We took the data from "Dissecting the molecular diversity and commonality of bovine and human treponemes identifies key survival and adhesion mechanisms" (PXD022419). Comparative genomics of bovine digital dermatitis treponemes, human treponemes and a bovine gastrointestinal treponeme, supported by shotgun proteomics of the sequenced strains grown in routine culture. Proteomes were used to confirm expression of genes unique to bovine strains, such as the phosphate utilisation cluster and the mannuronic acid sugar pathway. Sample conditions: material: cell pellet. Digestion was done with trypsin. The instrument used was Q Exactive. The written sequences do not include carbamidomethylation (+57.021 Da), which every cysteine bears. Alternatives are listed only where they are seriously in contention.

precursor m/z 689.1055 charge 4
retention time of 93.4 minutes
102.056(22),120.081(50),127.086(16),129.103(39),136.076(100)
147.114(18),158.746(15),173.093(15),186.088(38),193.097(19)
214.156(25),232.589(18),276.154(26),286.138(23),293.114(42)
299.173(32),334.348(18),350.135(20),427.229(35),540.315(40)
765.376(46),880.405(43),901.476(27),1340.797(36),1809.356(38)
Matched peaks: 136.076 (imm. Y), 120.081 (imm. F), 765.376 (y7), 880.405 (y8), 293.114 (internal-YE), 540.315 (b5), 129.103 (y1-H2O), 186.088 (internal-GQ), 427.229 (b4), 299.173 (b3), 276.154 (y2), 214.156 (a2), 286.138 (internal-AVD), 102.056 (imm. E), 350.135 (internal-EGY), 147.114 (y1), 173.093 (internal-AT)
Proposed peptides:
1. QIGQILTSEGYEVIATAVDGFEGVEK (probable)
Modified residues: none
Error: +4.4 ppm
Matched intensity: 77%
Measured neutral mass: 2752.393 Da
Stretches of unproven order: Q1-G3, L6-V18, G20-V24